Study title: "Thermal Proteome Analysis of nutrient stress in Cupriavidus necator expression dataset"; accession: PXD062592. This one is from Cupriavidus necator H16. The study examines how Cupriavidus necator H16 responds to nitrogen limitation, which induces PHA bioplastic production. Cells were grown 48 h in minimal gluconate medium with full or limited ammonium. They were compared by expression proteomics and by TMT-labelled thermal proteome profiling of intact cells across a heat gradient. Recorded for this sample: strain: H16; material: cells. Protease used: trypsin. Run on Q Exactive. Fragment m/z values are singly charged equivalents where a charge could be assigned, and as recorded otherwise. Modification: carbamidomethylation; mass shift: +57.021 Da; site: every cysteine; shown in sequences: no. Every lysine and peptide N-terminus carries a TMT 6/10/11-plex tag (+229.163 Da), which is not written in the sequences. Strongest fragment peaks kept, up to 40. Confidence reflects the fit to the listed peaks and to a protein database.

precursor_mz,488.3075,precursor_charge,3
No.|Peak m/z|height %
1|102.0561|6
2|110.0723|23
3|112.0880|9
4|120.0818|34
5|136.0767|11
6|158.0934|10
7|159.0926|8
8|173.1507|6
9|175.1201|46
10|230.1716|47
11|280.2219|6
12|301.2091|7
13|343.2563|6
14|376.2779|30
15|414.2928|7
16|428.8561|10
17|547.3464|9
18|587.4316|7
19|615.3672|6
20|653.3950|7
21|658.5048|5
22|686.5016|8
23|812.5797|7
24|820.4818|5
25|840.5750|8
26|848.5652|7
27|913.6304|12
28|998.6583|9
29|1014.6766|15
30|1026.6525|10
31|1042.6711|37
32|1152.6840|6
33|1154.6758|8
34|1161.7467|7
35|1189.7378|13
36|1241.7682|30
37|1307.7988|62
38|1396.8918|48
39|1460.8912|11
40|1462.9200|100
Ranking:
1. KVLNEFVR 99%
Formula: C62[13C]8H117N15[15N]2O16
Precursor error: -4.5 ppm
Share of listed intensity explained: 51%
Source protein: NAD(P)/FAD-dependent oxidoreductase (H16_A0972, Q0KD06)
Species: Cupriavidus necator
Neutral mass: 1461.901 Da
Stretches of unproven order: L3-N4
Annotated peaks:
102.06 → Imm-E
112.09 → Imm-R-NH3
120.08 → Imm-F
158.09 → y1-NH3
175.12 → y1
230.17 → tag ion
587.43 → b1
658.50 → a2
686.50 → b2
913.63 → b4
1014.68 → a5
1042.67 → b5
1161.75 → a6
1189.74 → b6
1462.92 → precursor